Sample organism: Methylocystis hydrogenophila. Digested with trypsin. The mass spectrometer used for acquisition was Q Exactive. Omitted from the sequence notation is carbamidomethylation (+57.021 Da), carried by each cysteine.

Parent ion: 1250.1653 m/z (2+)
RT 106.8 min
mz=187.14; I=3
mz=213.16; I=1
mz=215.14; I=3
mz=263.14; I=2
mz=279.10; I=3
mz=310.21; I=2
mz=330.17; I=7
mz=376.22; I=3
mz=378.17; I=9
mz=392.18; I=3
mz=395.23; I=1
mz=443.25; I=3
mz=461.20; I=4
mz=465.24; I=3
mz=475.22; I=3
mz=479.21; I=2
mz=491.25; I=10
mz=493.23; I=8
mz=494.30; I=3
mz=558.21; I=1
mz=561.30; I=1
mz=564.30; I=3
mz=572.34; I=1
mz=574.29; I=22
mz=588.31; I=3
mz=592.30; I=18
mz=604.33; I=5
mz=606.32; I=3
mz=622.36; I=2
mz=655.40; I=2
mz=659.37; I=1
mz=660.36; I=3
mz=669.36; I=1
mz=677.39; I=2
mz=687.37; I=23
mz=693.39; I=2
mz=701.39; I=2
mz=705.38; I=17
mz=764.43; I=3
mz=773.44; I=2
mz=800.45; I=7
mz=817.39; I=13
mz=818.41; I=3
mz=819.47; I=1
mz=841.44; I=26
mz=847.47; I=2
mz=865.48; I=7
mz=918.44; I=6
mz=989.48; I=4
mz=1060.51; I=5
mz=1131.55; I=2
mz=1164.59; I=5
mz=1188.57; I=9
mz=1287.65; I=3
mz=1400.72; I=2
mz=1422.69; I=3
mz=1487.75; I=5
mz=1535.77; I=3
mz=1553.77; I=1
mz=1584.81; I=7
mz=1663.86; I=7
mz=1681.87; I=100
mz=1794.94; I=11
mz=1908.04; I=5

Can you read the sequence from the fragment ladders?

For precursor m/z 1250.1653 and charge 2+: neutral mass 2498.316 Da.

Reading the y ions from the C-terminus, with water plus a proton (19.018) as the start:
y(n) 817.39: +798.37 = an unread stretch
y(n) 918.44: +101.05 = T
y(n) 989.48: +71.04 = A
y(n) 1060.51: +71.03 = A
y(n) 1131.55: +71.04 = A
y(n) 1188.57: +57.02 = G
y(n) 1287.65: +99.08 = V
y(n) 1400.72: +113.07 = L/I
y(n) 1487.75: +87.03 = S
y(n) 1584.81: +97.06 = P
y(n) 1681.87: +97.06 = P
y(n) 1794.94: +113.07 = L/I
y(n) 1908.04: +113.10 = L/I
Intact peptide (MH+) less the final y ion: 591.28 = an unread stretch

From a start of one proton (1.007), the b ions read from the N-terminal end:
b2 215.14: +214.13 = a gap that fits L/I + T (order open)
b3 330.17: +115.03 = D
b4 493.23: +163.06 = Y
b5 592.30: +99.07 = V
b6 705.38: +113.08 = L/I

Combined: {214.13}DYVLLPPSLVGAAAT{798.37}. These steps give only the mass of each gap. Leu and Ile weigh the same, so both are written L.

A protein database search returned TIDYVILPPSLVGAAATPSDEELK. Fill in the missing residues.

214.13 Da is TI, whose residues add up to 214.132.
798.37 Da is PSDEELK, whose residues add up to 798.376.
Calculated mass 2498.316 Da; observed 2498.316 Da.

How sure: 0.99
Assignments: 187.14: a2; 213.16: int VI; 215.14: b2; 263.14: int YV; 279.10: int DY; 330.17: b3; 376.22: int YVI; 378.17: int DYV; 392.18: int IDY; 395.23: int LPPS; 465.24: a4; 475.22: b4-H2O; 491.25: int IDYV; 493.23: b4; 494.30: int PPSLV; 558.21: int PSDEE; 564.30: a5; 574.29: b5-H2O; 592.30: b5; 677.39: a6; 687.37: b6-H2O; 705.38: b6; 800.45: b7-H2O; 817.39: y7; 841.44: y17++; 918.44: y8; 989.48: y9; 1060.51: y10; 1131.55: y11; 1188.57: y12; 1287.65: y13; 1400.72: y14; 1487.75: y15; 1584.81: y16; 1663.86: y17-H2O; 1681.87: y17; 1794.94: y18; 1908.04: y19